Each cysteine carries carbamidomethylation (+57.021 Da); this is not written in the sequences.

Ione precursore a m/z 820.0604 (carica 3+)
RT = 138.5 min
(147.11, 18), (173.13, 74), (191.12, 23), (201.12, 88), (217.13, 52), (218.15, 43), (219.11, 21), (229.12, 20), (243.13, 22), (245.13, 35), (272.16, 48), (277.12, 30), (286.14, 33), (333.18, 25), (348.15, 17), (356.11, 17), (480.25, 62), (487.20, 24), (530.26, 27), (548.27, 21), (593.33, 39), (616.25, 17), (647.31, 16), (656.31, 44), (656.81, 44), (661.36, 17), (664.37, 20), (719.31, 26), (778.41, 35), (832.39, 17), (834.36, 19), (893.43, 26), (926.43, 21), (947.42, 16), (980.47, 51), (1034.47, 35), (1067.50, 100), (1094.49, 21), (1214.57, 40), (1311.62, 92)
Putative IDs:
  SLAFELEEDLPFSSDNAIFDAK: 0.99
Mods: none
Molecular formula: C111H164N24O39
Calculated mass: 2457.1588 Da
Precursor mass error: +0.3 ppm
Backbone bonds with an ion: 17 of 21
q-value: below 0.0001
Source protein: Pilus assembly protein PilM (B9G79_10940, A0A1Z3N9A0)
Position in protein: 92-113
Protein's organism: Bdellovibrio bacteriovorus
Neutral mass: 2457.159 Da
Stretches of unproven order: S1-L2, F4-E5, E7-D9
Fragment ions: 147.11 (y(1)), 173.13 (a(2)), 191.12 (internal-AF-CO), 201.12 (b(2)), 217.13 (internal-PF-CO), 218.15 (y(2)), 219.11 (internal-AF), 229.12 (internal-DL), 243.13 (internal-EL), 245.13 (internal-PF), 272.16 (b(3)), 277.12 (internal-FE), 333.18 (y(3)), 348.15 (internal-AFE), 480.25 (y(4)), 487.20 (internal-LEED), 530.26 (b(5)-H2O), 548.27 (b(5)), 593.33 (y(5)), 647.31 (y(12)-H2O 2+), 656.31 (y(12) 2+), 656.81 (y(12) 2+ isotope), 661.36 (b(6)), 664.37 (y(6)), 778.41 (y(7)), 893.43 (y(8)), 980.47 (y(9)), 1034.47 (b(9)), 1067.50 (y(10)), 1214.57 (y(11)), 1311.62 (y(12))

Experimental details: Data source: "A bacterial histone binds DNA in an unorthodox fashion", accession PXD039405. Protease: trypsin. Note that fragmentation was by HCD.